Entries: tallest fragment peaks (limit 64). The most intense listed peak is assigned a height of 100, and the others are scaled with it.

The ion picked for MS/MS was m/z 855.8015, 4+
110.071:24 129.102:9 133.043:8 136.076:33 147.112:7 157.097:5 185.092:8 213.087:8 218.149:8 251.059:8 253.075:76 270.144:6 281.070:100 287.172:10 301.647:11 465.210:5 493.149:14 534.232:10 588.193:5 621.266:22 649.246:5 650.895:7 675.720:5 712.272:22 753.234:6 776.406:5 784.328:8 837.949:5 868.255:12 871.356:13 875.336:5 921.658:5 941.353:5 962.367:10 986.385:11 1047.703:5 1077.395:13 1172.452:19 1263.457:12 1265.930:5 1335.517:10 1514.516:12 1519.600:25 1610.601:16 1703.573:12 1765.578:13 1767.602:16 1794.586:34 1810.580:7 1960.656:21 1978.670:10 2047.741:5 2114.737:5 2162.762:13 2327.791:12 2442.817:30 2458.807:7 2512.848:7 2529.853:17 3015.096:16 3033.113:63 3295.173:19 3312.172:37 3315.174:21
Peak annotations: y1 +K = 147.112; y2 +A = 218.149; y4 +SC(+57.02) = 465.210; y6 +SC(+57.02) = 712.272; y7 +Y = 875.336; y8 +S = 962.367; y9 +D = 1077.395; y11 +GE = 1263.457; y14 +PSY = 1610.601; b2 +C(+39.99)H = 281.070; b4 +PD = 493.149; b6 +ME = 753.234; b7 +D = 868.255; b11++ = 675.720; b14 +FC(+57.02)H(+15.99) = 1810.580; b20 = 2458.807; y1-H2O = 129.102; a2 = 253.075; internal PDMED = 588.193; internal PSYGED = 649.246; immonium H = 110.071; immonium C(cam) = 133.043; immonium Y = 136.076
First choice: C(+39.99)HPDMEDGC(+57.02)QHFC(+57.02)H(+15.99)PSYGEDSYSC(+57.02)SC(+57.02)AK
Confidence: 30%
Observed mass: 3419.177 Da

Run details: The biological source of the sample is Xenopus laevis. Recorded for this sample: material: calvaria bone (frontoparietal); time: stage NF60 (metamorphic tadpole). Proteins were proteolysed with trypsin. Instrument used: Q Exactive HF-X. Fragment m/z values are singly charged equivalents where a charge could be assigned, and as recorded otherwise.